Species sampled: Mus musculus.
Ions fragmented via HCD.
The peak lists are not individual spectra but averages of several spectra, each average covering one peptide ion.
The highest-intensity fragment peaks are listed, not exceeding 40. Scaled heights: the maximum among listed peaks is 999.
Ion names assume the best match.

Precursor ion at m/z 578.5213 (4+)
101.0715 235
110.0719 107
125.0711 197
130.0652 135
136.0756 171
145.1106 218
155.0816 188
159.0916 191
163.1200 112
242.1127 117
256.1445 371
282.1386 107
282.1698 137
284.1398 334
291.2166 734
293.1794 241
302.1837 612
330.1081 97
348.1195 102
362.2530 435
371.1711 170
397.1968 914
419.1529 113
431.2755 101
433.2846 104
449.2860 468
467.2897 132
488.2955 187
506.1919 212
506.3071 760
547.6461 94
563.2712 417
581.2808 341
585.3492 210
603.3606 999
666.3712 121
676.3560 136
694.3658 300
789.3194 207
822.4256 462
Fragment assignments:
291.2166 → y1
362.2530 → y2
449.2860 → y3
506.3071 → y4
603.3606 → y5
302.1837 → y5++
282.1698 → b1
397.1968 → b2
581.2808 → b4
694.3658 → b5
822.4256 → b6
431.2755 → y3-H2O
488.2955 → y4-H2O
585.3492 → y5-H2O
293.1794 → y5-H2O++
563.2712 → b4-H2O
282.1386 → b4-H2O++
676.3560 → b5-H2O
666.3712 → a5
155.0816 → internal-PG
242.1127 → internal-PGS
256.1445 → internal-PW-CO
284.1398 → internal-PW
101.0715 → imm(Q)
110.0719 → imm(H)
136.0756 → imm(Y)
159.0916 → imm(W)
145.1106 → whole tag
Sequence: [iTRAQ4plex]-HDPSLQPWS[Phospho]ASYDPGSAK[iTRAQ4plex]
Match probability: 55%
Other possibilities: [iTRAQ4plex]-HDPSLQPWSAS[Phospho]YDPGSAK[iTRAQ4plex] - 40%